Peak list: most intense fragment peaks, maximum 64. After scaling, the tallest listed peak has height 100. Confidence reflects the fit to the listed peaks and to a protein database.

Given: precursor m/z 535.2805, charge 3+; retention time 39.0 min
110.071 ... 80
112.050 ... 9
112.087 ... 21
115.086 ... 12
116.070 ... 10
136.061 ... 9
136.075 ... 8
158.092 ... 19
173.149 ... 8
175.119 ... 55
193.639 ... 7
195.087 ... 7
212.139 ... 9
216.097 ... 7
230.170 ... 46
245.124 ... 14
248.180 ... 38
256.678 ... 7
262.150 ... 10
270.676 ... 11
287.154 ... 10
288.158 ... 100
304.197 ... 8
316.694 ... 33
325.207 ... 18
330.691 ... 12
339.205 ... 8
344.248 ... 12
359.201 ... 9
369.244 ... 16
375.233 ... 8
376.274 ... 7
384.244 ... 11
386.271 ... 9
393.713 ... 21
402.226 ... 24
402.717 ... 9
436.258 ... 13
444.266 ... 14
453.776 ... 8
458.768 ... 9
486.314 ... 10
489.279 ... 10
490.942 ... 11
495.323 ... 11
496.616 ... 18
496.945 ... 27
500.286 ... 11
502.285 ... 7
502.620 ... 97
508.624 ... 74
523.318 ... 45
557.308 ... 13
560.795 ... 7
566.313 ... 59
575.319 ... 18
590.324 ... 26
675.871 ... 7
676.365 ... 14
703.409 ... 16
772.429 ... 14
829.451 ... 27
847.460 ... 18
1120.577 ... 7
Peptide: [TMT6plex]-RPGHGS[Phospho]LTNISR (0.99)
Modifications: a TMT 6/10/11-plex tag on the N-terminus and phosphorylation on S6
Molecular formula: C61[13C]4H112N22[15N]O22P
Error: +0.1 ppm
Share of listed intensity explained: 52%
Bond coverage: 9 of 11
Source protein: SLIT-ROBO Rho GTPase-activating protein 1 (SRGAP1, Q7Z6B7)
Location: 912-923
Organism: Homo sapiens
Precursor neutral mass: 1602.820 Da
Order taken from the database: P2-G3, G5-S6
Ion assignments:
prec-H3PO4³⁺	502.620
immonium H	110.071
b9-H3PO4²⁺	566.313
y1	175.119
whole tag	230.170
b3-NH3	523.318
y8-H3PO4	829.451
y5	590.324
b6-H3PO4²⁺	402.226
immonium R-NH3	112.087
y1-NH3	158.092
y6	703.409
y2-NH3	245.124
y7-H3PO4	772.429
b4-NH3²⁺	330.691
b3²⁺	270.676
y2	262.150
y4	489.279
y5-NH3²⁺	287.154
b7-H3PO4²⁺	458.768
b5-NH3²⁺	359.201
b1	386.271
b4²⁺	339.205
y3	375.233
y11-H3PO4²⁺	560.795
y11-H3PO4	1120.577
internal TN	216.097
b1²⁺	193.639
internal GH	195.087

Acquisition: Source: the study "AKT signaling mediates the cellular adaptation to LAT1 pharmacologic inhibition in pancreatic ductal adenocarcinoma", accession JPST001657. Species of origin: Homo sapiens. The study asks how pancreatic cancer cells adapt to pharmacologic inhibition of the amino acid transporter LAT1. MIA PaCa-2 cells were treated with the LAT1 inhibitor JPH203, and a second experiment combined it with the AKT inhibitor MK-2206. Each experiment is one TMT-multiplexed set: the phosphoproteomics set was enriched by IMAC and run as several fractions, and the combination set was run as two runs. The protease used was trypsin. Instrument for these spectra: Q Exactive.